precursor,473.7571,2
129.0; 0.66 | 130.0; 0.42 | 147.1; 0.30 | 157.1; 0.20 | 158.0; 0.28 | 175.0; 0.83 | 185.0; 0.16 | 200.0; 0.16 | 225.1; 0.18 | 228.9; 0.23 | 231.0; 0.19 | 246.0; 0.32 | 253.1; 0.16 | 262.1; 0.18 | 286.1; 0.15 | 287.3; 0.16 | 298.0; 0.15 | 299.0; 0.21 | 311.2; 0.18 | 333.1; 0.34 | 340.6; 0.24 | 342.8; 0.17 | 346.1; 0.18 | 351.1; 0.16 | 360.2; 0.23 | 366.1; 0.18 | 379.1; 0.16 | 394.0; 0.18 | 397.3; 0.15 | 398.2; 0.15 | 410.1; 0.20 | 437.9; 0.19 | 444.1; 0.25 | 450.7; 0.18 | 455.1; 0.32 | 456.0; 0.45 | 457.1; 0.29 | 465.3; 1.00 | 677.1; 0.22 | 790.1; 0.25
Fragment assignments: 175.0 [y1 +R] | 246.0 [y2 +A] | 333.1 [y3 +S] | 677.1 [y6 +QSE] | 398.2 [b3 +RLQ] | 157.1 [y1-H2O] | 158.0 [y1-NH3] | 444.1 [y4-H2O] | 253.1 [b2-NH3] | 129.0 [a1]
Best match: RLQSESAR 98%
Chemical formula: C37H67N15O14; Calculated monoisotopic mass: 945.4992 Da; Matched intensity: 32%; Backbone bonds with an ion: 5 of 7; Protein's organism: Homo sapiens; Neutral mass: 945.500 Da

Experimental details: The sample was sourced from Homo sapiens. Sample details: run type: fraction series; material: subcutaneous adipose tissue; fraction: gel slice 1. Protease used: trypsin. Instrument used: Orbitrap Fusion Lumos. Fragment masses are of low resolution, good to about 0.5 m/z.